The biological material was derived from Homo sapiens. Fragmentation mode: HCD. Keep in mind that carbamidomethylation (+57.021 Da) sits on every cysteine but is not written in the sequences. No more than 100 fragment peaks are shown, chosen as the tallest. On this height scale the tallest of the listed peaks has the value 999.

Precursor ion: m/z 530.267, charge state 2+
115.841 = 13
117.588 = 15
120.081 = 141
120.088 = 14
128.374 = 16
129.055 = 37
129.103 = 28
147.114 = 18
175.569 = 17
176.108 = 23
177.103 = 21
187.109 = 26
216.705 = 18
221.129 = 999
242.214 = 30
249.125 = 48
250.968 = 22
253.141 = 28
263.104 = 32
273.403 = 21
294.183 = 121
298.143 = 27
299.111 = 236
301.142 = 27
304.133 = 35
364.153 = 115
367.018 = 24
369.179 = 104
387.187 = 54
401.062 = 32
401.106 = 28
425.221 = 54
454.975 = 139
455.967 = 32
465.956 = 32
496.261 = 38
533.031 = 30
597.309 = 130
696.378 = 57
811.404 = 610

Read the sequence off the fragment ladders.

The precursor appears at m/z 530.267 with charge 2+; its neutral mass is 1058.519 Da.

y-ion ladder, read starting at the C-terminus, from H2O plus a proton (19.018):
y1 147.114: +128.096 = K
y2 294.183: +147.069 = F
y3 425.221: +131.038 = M
y4 496.261: +71.040 = A
y5 597.309: +101.048 = T
y6 696.378: +99.069 = V
y7 811.404: +115.026 = D
Difference between MH+ and the last y ion: 248.12 = possibly F + T (order not shown)

From the N-terminus, the b series, with one proton (1.007) as its origin:
b2 249.125: +248.118 = possibly F + T (order not shown)
b3 364.153: +115.028 = D

Sequence with mass gaps: <gap 248.118>DVTAMFK.

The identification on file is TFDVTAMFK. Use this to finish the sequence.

248.118: TF, 248.116 by calculation
Total: 1058.511 Da calculated, 1058.519 Da from the precursor.

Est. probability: 0.99
Peak identities:
  120.081 immonium F
  129.103 y1-H2O
  147.114 y1
  221.129 a2
  249.125 b2
  263.104 FD internal
  294.183 y2
  304.133 TAM internal
  364.153 b3
  387.187 DVTA internal
  425.221 y3
  496.261 y4
  597.309 y5
  696.378 y6
  811.404 y7